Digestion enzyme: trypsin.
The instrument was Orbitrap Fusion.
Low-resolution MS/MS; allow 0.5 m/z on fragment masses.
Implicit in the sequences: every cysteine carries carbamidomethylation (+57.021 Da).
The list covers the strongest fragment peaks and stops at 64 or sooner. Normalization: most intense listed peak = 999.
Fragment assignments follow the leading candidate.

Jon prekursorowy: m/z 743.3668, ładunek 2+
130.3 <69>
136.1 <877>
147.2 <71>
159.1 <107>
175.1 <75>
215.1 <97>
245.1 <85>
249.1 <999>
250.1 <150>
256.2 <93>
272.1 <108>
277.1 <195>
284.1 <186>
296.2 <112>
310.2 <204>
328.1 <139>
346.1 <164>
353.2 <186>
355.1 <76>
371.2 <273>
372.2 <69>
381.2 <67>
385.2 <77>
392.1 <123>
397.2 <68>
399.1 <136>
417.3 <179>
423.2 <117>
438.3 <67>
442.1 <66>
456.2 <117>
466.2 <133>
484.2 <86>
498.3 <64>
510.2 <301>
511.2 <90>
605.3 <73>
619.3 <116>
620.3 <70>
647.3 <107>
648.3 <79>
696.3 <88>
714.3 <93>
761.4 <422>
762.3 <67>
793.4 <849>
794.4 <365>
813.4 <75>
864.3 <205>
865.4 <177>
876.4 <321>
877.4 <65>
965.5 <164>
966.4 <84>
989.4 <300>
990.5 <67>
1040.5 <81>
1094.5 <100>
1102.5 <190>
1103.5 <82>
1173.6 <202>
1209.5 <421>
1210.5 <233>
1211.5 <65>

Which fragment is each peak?
147.2 = y1, 159.1 = immonium W, 249.1 = a2, 277.1 = b2, 310.2 = y2, 392.1 = b3, 397.2 = y6^2, 423.2 = y3, 510.2 = y4, 511.2 = y4 M+1, 605.3 = y10^2, 696.3 = y5, 793.4 = y6, 794.4 = y6 M+1, 864.3 = y7, 965.5 = y8, 966.4 = y8 M+1, 1094.5 = y9, 1209.5 = y10, 1210.5 = y10 M+1

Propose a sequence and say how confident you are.
YIDETAPWSLYK (very strong, 99%)

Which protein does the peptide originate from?
Methionine--tRNA ligase (metG, Q114L1), residues 433 to 444.

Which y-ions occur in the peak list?
y1, y2, y3, y4, y5, y6, y7, y8, y9 and y10.